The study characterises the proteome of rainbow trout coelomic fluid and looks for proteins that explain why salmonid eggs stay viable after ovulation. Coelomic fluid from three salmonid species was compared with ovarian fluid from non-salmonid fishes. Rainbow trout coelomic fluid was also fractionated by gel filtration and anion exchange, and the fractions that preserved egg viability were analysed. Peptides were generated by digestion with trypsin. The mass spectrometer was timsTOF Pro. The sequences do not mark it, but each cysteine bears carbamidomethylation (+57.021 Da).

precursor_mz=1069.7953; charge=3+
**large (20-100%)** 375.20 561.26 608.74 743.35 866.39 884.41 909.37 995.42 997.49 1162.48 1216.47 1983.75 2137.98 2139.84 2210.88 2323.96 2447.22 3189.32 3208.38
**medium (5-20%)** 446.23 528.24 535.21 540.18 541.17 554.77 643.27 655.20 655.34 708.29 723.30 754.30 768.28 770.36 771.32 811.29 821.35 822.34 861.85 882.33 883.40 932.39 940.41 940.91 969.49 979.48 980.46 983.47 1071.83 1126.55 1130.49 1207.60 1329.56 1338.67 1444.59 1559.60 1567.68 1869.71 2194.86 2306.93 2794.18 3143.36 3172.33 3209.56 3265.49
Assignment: QVDAGGDQIIAGVNM(ox)YDDIFCSNM(ox)DANNK
Certainty: confident, 99%
Competing matches: none
Modifications: oxidation on M15 and oxidation on M24
Elemental formula: C131H203N37O51S3
Precursor error: +1.6 ppm
Explained intensity: 69%
Cleavages seen: 21 of 28
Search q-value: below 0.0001
Order taken from the database: Q1-A4, G12-V13, N27-K29
Peak assignments:
- y3, 375.20
- y4, 446.23
- y5, 561.26
- y6, 708.29
- y7, 822.34
- y8, 909.37
- y9++, 535.21
- y10, 1216.47
- y10++, 608.74
- y11, 1329.56
- y12, 1444.59
- y13, 1559.60
- y14++, 861.85
- y15, 1869.71
- y16, 1983.75
- y18, 2139.84
- y19, 2210.88
- y20, 2323.96
- y20++, 1162.48
- y25, 2794.18
- b6, 528.24
- b7, 643.27
- b8, 771.32
- b9, 884.41
- b10, 997.49
- b14, 1338.67
- y20-NH3, 2306.93
- y20-CH4SO++, 1130.49
- b8-NH3, 754.30
- b9-H2O, 866.39
- b10-H2O, 979.48
- b10-NH3, 980.46
- b13-NH3, 1207.60
- int NM(ox)YD, 540.18